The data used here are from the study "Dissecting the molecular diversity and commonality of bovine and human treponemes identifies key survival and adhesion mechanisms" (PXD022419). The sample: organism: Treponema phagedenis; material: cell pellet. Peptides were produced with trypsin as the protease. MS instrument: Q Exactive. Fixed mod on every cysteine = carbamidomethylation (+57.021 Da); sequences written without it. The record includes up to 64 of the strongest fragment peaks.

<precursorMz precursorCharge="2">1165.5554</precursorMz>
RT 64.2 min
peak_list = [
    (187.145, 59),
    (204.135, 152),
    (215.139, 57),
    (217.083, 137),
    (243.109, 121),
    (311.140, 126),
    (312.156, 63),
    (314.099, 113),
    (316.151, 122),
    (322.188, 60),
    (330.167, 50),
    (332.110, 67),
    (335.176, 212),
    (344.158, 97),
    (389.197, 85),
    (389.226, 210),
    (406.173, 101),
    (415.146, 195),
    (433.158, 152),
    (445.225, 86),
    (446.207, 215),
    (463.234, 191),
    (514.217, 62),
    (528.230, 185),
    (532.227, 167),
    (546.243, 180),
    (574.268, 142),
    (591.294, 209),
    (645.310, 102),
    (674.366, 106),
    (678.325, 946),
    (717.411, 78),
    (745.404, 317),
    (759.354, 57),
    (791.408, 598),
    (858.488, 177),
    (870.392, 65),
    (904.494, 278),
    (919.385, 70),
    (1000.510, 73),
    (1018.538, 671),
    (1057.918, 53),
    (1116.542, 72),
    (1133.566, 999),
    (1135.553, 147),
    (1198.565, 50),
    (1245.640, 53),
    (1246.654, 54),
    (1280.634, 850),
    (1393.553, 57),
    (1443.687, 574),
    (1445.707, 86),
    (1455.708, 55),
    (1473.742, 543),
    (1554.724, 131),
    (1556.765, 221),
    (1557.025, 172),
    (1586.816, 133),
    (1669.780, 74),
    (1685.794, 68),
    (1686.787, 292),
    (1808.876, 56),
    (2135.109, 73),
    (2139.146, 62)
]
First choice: ITDSEVNQYFN(deam)NILSQQMGK [95%]
Formula: C100H156N26O36S
Calculated monoisotopic mass: 2329.0896 Da
Precursor mass error: +2.8 ppm
Backbone bonds with an ion: 16 of 19
Measured neutral mass: 2329.096 Da
Matched peaks: 204.135 [y2]; 335.176 [y3]; 463.234 [y4]; 591.294 [y5]; 678.325 [y6]; 791.408 [y7]; 904.494 [y8]; 1018.538 [y9]; 1133.566 [y10]; 1280.634 [y11]; 1443.687 [y12]; 1685.794 [y14]; 215.139 [b2]; 330.167 [b3]; 546.243 [b5]; 645.310 [b6]; 759.354 [b7]; 445.225 [y4-H2O]; 446.207 [y4-NH3]; 574.268 [y5-NH3]; 1116.542 [y10-NH3]; 1554.724 [y13-NH3]; 312.156 [b3-H2O]; 528.230 [b5-H2O]; 870.392 [b8-NH3]; 187.145 [a2]; 217.083 [internal TD]; 243.109 [internal NQ]; 311.140 [internal YF]; 314.099 [internal DSE-H2O]; 316.151 [internal SEV]; 332.110 [internal DSE]; 344.158 [internal SQQ]; 406.173 [internal NQY]; 433.158 [internal TDSE]